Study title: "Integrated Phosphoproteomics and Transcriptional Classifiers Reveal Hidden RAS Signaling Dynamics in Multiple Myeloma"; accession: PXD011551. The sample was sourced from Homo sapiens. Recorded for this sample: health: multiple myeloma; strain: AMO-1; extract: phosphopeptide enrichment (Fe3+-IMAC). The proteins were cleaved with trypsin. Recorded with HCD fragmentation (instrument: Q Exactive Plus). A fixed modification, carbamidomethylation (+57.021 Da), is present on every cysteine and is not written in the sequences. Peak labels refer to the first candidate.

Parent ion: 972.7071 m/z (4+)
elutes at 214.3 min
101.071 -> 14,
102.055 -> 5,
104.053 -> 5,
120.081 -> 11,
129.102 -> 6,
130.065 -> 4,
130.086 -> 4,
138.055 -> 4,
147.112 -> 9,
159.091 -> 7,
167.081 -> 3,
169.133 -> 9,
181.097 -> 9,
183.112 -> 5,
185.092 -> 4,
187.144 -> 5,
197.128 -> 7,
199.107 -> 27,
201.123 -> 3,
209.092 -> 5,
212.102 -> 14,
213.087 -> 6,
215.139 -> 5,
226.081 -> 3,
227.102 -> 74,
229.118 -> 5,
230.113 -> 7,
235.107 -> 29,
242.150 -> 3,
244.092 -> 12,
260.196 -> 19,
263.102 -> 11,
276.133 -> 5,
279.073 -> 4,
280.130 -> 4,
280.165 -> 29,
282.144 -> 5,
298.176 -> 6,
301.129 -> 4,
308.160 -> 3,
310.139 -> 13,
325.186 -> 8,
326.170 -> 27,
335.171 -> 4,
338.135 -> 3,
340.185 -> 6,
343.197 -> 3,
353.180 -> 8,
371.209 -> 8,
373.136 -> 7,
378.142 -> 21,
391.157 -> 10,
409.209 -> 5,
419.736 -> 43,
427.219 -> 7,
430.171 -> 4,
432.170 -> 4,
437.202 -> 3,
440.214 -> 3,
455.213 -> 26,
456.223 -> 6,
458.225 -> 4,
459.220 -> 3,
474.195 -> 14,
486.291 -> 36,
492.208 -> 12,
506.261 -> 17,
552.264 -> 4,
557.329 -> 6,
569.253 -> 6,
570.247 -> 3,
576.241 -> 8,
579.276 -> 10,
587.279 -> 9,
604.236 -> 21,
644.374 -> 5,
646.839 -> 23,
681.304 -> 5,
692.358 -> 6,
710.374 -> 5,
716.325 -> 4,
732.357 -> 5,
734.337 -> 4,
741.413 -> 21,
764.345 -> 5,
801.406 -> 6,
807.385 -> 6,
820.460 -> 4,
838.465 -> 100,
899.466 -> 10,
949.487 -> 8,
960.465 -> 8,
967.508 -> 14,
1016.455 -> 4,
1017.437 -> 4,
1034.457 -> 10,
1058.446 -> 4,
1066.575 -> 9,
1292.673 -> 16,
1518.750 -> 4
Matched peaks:
- 147.112: y1
- 260.196: y2
- 486.291: y4
- 557.329: y5
- 741.413: y7
- 371.209: y7 2+
- 838.465: y8
- 419.736: y8 2+
- 967.508: y9
- 1066.575: y10
- 1292.673: y12
- 646.839: y12 2+
- 263.102: b2
- 391.157: b3
- 492.208: b4
- 734.337: b6
- 1034.457: b8
- 129.102: y1-H2O
- 130.086: y1-NH3
- 820.460: y8-H2O
- 801.406: y15-H3PO4 2+
- 899.466: y17-H3PO4 2+
- 474.195: b4-H2O
- 587.279: b5-H2O
- 716.325: b6-H2O
- 1017.437: b8-NH3
- 235.107: a2
- 167.081: internal PS-H2O
- 169.133: internal PV-CO
- 185.092: internal PS
- 187.144: internal TL-CO
- 197.128: internal PV
- 199.107: internal EP-CO
- 201.123: internal EV-CO
- 209.092: internal EP-H2O
- 212.102: internal QT-H2O
- 215.139: internal TL
- 226.081: internal EN-H2O
- 227.102: internal EP
- 229.118: internal EV
- 230.113: internal QT
- 242.150: internal LQ
- 244.092: internal EN
- 276.133: internal FQ
- 279.073: internal T(ph)P
- 282.144: internal PPS
- 301.129: internal NW
- 308.160: internal EPV-H2O
- 325.186: internal QTL-H2O
- 326.170: internal EPV
- 340.185: internal PEL
- 343.197: internal QTL
- 353.180: internal PPSA
- 373.136: internal NEE
- 378.142: internal PVT(ph)
- 430.171: internal ENW
- 432.170: internal NWM
- 455.213: internal EEPV
- 458.225: internal TLEN
- 552.264: internal PEPEV
- 579.276: internal PPSAPE
- 604.236: internal PVT(ph)PE
- 681.304: internal PEPEVE
- 101.071: imm Q
- 102.055: imm E
- 104.053: imm M
- 120.081: imm F
- 159.091: imm W
Best hit: DFQTLENWMLQTLNEEPVT(ph)PEPEVEPPSAPELK (firm)
Modifications: phosphorylation on T19
Formula: C170H260N39O61PS
Calculated monoisotopic mass: 3886.7900 Da
Intensity explained: 80%
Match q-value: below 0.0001
Source protein: Thioredoxin domain-containing protein 5 (TXNDC5, Q8NBS9)
Protein positions: 156-188
Measured neutral mass: 3886.799 Da
Residues whose order the peaks leave open: D1-F2, L5-E6, N7-W8, M9-E21, P22-E23, P27-S28, P30-E31